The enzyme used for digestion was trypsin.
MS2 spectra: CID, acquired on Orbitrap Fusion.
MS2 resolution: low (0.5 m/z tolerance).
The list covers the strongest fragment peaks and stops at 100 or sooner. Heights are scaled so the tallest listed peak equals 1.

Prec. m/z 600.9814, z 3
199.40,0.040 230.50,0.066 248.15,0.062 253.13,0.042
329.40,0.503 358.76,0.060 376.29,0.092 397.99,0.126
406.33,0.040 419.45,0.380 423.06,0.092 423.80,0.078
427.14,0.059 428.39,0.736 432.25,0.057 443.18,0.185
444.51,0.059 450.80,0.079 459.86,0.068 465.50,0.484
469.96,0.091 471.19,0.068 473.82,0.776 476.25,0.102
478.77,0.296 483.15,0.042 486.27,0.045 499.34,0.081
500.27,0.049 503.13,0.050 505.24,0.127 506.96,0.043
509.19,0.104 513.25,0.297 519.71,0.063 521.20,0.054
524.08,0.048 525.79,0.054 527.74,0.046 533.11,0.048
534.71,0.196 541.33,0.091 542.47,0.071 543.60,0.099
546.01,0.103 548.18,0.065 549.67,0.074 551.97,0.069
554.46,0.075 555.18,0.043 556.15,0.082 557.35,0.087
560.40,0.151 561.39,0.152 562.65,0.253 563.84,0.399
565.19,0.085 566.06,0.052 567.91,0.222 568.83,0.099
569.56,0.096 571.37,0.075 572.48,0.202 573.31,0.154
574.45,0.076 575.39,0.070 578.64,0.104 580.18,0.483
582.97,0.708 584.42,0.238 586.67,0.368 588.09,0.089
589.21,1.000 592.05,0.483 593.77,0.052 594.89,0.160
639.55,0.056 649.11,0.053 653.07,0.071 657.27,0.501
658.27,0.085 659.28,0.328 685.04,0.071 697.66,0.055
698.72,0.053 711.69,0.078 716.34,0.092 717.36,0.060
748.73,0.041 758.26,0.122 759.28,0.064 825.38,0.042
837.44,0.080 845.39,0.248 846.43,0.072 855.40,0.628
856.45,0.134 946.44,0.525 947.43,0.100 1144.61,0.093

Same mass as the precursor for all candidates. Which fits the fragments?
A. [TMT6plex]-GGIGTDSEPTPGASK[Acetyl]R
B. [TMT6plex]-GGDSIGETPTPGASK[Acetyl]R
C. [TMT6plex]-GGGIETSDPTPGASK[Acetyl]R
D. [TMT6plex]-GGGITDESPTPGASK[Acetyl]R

B, peptide [TMT6plex]-GGDSIGETPTPGASK[Acetyl]R. b and y ions with a match: 11 for A, 17 for B, 11 for C and 11 for D.

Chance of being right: 0.99
Peak annotations:
329.40  y6++
419.45  y12+++
428.39  y8++
432.25  y3
473.82  b8++
478.77  y9++
513.25  b9-H2O++
543.60  y10++
560.40  y5
563.84  b10-H2O++
594.89  prec-H2O+++
657.27  y6
658.27  y6 isotope
659.28  b5
716.34  b6
758.26  y7
759.28  y7 isotope
837.44  y8-H2O
845.39  b7
846.43  b7 isotope
855.40  y8
856.45  y8 isotope
946.44  b8
947.43  b8 isotope
1144.61  b10